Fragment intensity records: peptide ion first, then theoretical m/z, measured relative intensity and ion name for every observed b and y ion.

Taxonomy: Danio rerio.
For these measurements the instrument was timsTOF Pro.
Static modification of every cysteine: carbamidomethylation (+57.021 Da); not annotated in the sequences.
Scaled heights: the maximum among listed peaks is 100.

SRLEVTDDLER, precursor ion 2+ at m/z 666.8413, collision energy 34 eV
[1158.56,8] b10; [1089.54,15] y9; [1029.52,7] b9; [976.46,48] y8; [916.44,27] b8; [847.42,35] y7
[801.41,34] b7; [748.35,47] y6; [686.38,24] b6; [647.30,27] y5; [585.34,46] b5; [532.27,40] y4
[486.27,20] b4; [417.25,100] y3; [357.22,33] b3; [304.16,17] y2; [244.14,31] b2

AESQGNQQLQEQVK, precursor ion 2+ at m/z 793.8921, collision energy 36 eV
[1171.61,100] y10; [1000.54,100] y8; [956.44,40] b9; [872.48,63] y7; [744.43,42] y6; [715.30,75] b7
[631.34,19] y5; [503.28,49] y4; [374.24,77] y3

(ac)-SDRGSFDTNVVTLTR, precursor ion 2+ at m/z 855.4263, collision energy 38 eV
[1535.73,58] b14; [1252.65,97] y11; [1220.55,14] b11; [1165.62,42] y10; [1022.42,47] b9; [1018.55,53] y9
[903.53,100] y8; [807.33,44] b7; [802.48,52] y7; [692.30,81] b6; [589.37,44] y5; [490.30,72] y4
[458.20,16] b4; [276.17,14] y2

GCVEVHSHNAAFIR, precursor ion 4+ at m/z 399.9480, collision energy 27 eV
[1052.54,5] y9; [915.48,10] y8; [828.45,25] y7; [769.33,21] b7; [691.39,22] y6; [682.30,15] b6
[640.83,31] y11++; [577.35,33] y5; [576.31,34] y10++; [526.77,37] y9++; [506.31,100] y4; [458.24,32] y8++
[446.17,19] b4; [435.27,99] y3; [414.73,29] y7++; [317.13,29] b3; [288.20,60] y2; [218.06,11] b2

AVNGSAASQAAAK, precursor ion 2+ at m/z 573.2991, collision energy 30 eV
[975.49,78] y11; [861.44,100] y10; [804.42,49] y9; [717.39,100] y8; [646.35,20] y7; [575.31,55] y6
[500.25,100] b6; [488.28,22] y5; [429.21,18] b5; [360.22,22] y4

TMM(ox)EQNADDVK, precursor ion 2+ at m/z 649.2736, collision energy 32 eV
[1196.49,42] y10; [1065.45,24] y9; [937.34,46] b8; [918.42,16] y8; [822.31,37] b7; [789.37,30] y7
[751.27,41] b6; [661.32,13] y6; [637.23,25] b5; [547.27,100] y5; [509.17,82] b4; [476.24,59] y4
[380.13,70] b3; [361.21,79] y3; [246.18,39] y2; [233.10,99] b2

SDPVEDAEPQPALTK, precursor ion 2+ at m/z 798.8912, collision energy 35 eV
[1394.72,6] y13; [1297.66,21] y12; [1198.59,30] y11; [1069.55,16] y10; [1068.45,6] b10; [954.53,23] y9
[940.39,6] b9; [883.49,35] y8; [843.34,32] b8; [754.45,100] y7; [714.29,14] b7; [657.39,16] y6
[643.26,23] b6; [529.33,51] y5; [528.23,43] b5; [432.28,16] y4; [399.19,41] b4; [361.24,36] y3
[300.12,33] b3; [248.16,30] y2

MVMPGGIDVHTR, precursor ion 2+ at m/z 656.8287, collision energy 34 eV
[1082.54,41] y10; [951.50,49] y9; [854.45,59] y8; [801.36,47] b8; [797.43,63] y7; [740.40,29] y6
[686.34,32] b7; [627.32,56] y5; [512.29,100] y4; [413.23,31] y3; [362.16,18] b3

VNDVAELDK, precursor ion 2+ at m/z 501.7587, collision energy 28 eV
[903.44,31] y8; [789.40,100] y7; [674.37,51] y6; [628.29,22] b6; [575.30,97] y5; [504.27,91] y4
[428.21,16] b4; [375.22,99] y3; [329.15,34] b3; [262.14,7] y2

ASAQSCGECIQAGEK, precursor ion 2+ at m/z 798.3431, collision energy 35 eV
[1263.51,11] b12; [1238.51,13] y11; [1192.47,4] b11; [1151.48,9] y10; [1064.41,9] b10; [991.45,19] y9
[951.33,9] b9; [934.43,10] y8; [805.39,30] y7; [791.30,13] b8; [662.26,24] b7; [645.36,17] y6
[605.23,25] b6; [532.27,44] y5; [445.20,33] b5; [404.21,100] y4; [358.17,29] b4; [333.18,35] y3
[276.16,24] y2; [230.11,42] b3

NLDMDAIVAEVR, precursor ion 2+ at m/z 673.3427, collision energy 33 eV
[1231.64,2] y11; [1171.57,2] b11; [1118.55,71] y10; [1072.50,5] b10; [1003.52,30] y9; [943.46,4] b9
[872.48,95] y8; [872.42,6] b8; [773.35,9] b7; [757.46,78] y7; [686.42,80] y6; [660.27,18] b6
[589.23,16] b5; [573.34,100] y5; [474.27,45] y4; [474.20,7] b4; [403.23,19] y3; [343.16,41] b3
[274.19,4] y2; [228.13,13] b2

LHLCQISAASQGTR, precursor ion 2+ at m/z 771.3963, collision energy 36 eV
[1291.64,17] y12; [1178.56,80] y11; [1018.53,77] y10; [923.48,34] b8; [890.47,38] y9; [777.38,17] y8
[765.41,14] b6; [690.35,67] y7; [652.32,100] b5; [619.32,62] y6; [548.28,50] y5; [461.25,30] y4
[364.23,41] b3; [333.19,19] y3; [251.15,67] b2

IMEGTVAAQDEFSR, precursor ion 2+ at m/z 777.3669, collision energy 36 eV
[1309.60,15] y12; [1123.54,27] y10; [1022.49,35] y9; [1016.47,44] b10; [923.42,100] y8; [852.38,29] y7
[781.35,39] y6; [702.35,55] b7; [653.29,35] y5; [631.31,95] b6; [538.26,47] y4; [532.24,14] b5
[431.20,45] b4; [409.22,64] y3; [374.17,71] b3; [262.15,91] y2; [245.13,64] b2

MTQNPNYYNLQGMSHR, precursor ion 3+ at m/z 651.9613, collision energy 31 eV
[1105.52,18] y9; [942.46,31] y8; [911.92,34] y15++; [861.39,53] y14++; [849.36,34] b7; [828.41,21] y7
[797.36,75] y13++; [740.34,94] y12++; [715.33,100] y6; [691.82,16] y11++; [634.80,88] y10++; [587.27,85] y5
[530.25,53] y4; [475.20,62] b4; [471.73,96] y8++; [414.71,75] y7++; [399.21,41] y3; [312.18,78] y2